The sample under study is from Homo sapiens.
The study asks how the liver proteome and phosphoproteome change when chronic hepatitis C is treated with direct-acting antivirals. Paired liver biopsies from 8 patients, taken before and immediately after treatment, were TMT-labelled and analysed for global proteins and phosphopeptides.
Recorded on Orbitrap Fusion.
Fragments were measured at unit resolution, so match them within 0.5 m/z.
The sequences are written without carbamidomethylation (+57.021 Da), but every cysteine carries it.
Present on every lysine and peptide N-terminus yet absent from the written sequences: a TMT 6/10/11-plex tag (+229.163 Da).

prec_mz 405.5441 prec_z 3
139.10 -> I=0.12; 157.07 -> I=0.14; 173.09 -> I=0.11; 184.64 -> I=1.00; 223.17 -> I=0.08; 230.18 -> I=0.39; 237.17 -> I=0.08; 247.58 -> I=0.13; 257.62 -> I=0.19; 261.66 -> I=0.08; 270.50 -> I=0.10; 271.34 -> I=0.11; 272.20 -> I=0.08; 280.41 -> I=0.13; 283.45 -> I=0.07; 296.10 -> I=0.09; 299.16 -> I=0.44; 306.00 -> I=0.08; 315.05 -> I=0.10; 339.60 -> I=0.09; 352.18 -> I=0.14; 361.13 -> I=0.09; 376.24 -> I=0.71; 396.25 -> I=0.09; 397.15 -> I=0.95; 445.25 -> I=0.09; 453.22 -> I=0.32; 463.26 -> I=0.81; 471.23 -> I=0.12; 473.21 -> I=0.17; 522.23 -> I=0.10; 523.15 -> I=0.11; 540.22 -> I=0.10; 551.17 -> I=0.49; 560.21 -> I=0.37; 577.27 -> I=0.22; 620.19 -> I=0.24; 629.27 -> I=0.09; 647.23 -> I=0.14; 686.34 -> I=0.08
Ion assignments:
mz,ion
376.24,y1
463.26,y2
577.27,y3
361.13,y5^2+
397.15,b1
551.17,b3
445.25,y2-H2O
396.25,b2-H3PO4
453.22,b3-H3PO4
540.22,b4-H3PO4
620.19,b4-H2O
523.15,a3
Likeliest peptide: S[Phospho]PGSNSK
Assignment confidence: 0.99
Elemental formula: C42[13C]8H86N11[15N]2O19P
Calculated monoisotopic mass: 1213.6110 Da
Share of listed intensity explained: 47%
Backbone bonds with an ion: 6 of 6
Source protein: General transcription factor II-I (GTF2I, P78347)
Position in protein: 674-680
Protein's organism: Homo sapiens
Measured neutral mass: 1213.610 Da